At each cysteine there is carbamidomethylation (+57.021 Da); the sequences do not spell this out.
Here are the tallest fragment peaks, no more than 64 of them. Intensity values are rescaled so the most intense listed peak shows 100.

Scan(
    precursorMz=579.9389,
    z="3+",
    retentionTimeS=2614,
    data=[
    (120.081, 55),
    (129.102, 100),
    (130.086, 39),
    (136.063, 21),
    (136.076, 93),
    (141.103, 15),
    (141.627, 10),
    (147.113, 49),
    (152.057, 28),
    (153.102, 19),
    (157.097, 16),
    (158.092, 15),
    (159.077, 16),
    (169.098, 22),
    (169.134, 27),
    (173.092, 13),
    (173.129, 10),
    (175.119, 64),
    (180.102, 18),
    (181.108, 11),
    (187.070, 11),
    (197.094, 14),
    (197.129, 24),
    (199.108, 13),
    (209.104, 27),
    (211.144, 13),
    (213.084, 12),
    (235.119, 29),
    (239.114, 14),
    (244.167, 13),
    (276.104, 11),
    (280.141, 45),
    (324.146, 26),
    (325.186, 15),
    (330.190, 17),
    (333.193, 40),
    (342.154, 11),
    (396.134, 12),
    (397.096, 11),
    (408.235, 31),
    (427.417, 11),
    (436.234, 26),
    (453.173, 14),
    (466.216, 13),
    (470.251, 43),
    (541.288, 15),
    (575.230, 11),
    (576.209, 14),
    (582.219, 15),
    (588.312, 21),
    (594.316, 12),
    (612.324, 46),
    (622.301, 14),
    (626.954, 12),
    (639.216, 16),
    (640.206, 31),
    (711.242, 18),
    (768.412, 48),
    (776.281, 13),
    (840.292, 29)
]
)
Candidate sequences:
#1 QM[+15.9949]HEDAELGVAAHWK (prob. 99%)
Elemental formula: C75H112N22O24S
Monoisotopic mass: 1736.7941 Da
Precursor error: +0.5 ppm
Intensity explained: 39%
Bonds covered: 7 of 14
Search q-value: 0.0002
Organism: Proteus mirabilis
Observed mass: 1736.795 Da
Order taken from the database: Q1-M2, H3-L8, G9-V10
Ion assignments:
y1 +K: 147.113
y2 +W: 333.193
y3 +H: 470.251
y4 +A: 541.288
y5 +A: 612.324
y7 +GV: 768.412
b2 +QM[+15.9949]: 276.104
y1-H2O: 129.102
y1-NH3: 130.086
b3-NH3: 396.134
b5-H2O: 639.216
b5-NH3: 640.206
b6-NH3: 711.242
b7-NH3: 840.292
internal AAH: 280.141
internal HEDA: 453.173
internal AAHW: 466.216

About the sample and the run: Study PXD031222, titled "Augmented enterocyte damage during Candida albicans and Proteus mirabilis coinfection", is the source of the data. Organisms in this study: Candida albicans and Proteus mirabilis HI4320. Digestion of the proteins employed trypsin. MS/MS acquired on Q Exactive HF.